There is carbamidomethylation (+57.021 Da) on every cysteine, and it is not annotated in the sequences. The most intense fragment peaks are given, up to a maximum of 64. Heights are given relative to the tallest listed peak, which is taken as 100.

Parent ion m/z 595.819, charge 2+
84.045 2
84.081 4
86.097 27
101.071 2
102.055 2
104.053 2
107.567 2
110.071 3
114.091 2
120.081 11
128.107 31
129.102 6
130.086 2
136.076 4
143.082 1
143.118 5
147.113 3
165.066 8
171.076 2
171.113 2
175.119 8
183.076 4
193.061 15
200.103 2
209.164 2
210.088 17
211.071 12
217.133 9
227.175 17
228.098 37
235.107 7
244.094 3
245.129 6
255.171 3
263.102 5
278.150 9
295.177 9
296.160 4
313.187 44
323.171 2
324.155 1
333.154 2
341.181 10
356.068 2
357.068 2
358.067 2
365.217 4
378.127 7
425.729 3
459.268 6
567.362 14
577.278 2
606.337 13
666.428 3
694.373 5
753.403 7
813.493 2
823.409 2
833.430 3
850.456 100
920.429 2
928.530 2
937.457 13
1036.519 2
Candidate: [+42.0106]-QGIPFFGQVR (confidence 80%); alternatively something else (confidence 20%)
Neutral mass: 1189.623 Da
Assigned peaks:
m/z 175.119: y1
m/z 459.268: y4
m/z 606.337: y5
m/z 753.403: y6
m/z 850.456: y7
m/z 425.729: y7^2
m/z 171.076: b1
m/z 228.098: b2
m/z 341.181: b3
m/z 833.430: y7-17
m/z 210.088: b2-18
m/z 211.071: b2-17
m/z 323.171: b3-18
m/z 324.155: b3-17
m/z 143.082: a1
m/z 200.103: a2
m/z 313.187: a3
m/z 143.118: internal GI-28
m/z 171.113: internal GI
m/z 217.133: internal PF-28
m/z 245.129: internal PF
m/z 333.154: internal FGQ
m/z 577.278: internal PFFGQ
m/z 84.045: immonium Q-17
m/z 86.097: immonium L/I
m/z 101.071: immonium Q
m/z 120.081: immonium F

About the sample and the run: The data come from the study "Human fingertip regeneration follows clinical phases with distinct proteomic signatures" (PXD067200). The analysed material came from Homo sapiens. Peptides were produced with trypsin as the protease. Spectra were acquired on Q Exactive HF.